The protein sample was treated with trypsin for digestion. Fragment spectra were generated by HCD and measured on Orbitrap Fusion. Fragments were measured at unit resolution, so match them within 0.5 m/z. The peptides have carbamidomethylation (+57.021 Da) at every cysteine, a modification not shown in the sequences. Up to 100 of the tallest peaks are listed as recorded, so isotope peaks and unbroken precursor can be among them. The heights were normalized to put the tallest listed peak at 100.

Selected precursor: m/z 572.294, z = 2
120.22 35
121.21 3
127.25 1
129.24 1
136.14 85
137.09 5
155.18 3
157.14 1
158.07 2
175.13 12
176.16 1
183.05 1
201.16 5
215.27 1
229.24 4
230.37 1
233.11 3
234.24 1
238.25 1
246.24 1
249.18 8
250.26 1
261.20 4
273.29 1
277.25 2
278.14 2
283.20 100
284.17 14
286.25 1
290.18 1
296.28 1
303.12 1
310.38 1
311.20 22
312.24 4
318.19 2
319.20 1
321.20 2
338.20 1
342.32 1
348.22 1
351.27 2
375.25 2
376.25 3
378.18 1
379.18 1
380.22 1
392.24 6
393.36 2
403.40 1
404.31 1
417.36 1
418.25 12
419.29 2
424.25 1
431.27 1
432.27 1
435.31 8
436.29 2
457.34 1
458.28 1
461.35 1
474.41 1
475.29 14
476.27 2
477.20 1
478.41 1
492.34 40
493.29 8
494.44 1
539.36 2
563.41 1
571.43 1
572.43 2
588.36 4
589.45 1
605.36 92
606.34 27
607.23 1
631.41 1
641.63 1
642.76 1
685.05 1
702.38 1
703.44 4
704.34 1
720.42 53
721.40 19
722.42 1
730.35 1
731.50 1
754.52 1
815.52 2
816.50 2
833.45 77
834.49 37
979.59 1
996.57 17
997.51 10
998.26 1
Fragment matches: y(1) (175.13), y(3) (435.31), y(4) (492.34), y(5) (605.36), y(6) (720.42), y(7) (833.45), y(8) (996.57), b(2) (311.20), b(4) (539.36), y(2)-NH3 (321.20), y(3)-NH3 (418.25), y(4)-NH3 (475.29), y(5)-NH3 (588.36), y(6)-NH3 (703.44), y(7)-H2O (815.52), a(2) (283.20), immonium Y (136.14), y(3)-NH3 isotope (419.29), y(3) isotope (436.29), y(4)-NH3 isotope (476.27), y(4) isotope (493.29), y(5)-NH3 isotope (589.45), y(5) isotope (606.34), y(6)-NH3 isotope (704.34), y(6) isotope (721.40), y(7) isotope (834.49), y(8) isotope (997.51)
Peptide: FYLDLGPYR, probability 99%
Elemental formula: C56H78N12O14; Calculated mass: 1142.5760 Da; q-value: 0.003; Neutral mass: 1142.573 Da; Stretches of unproven order: P7-Y8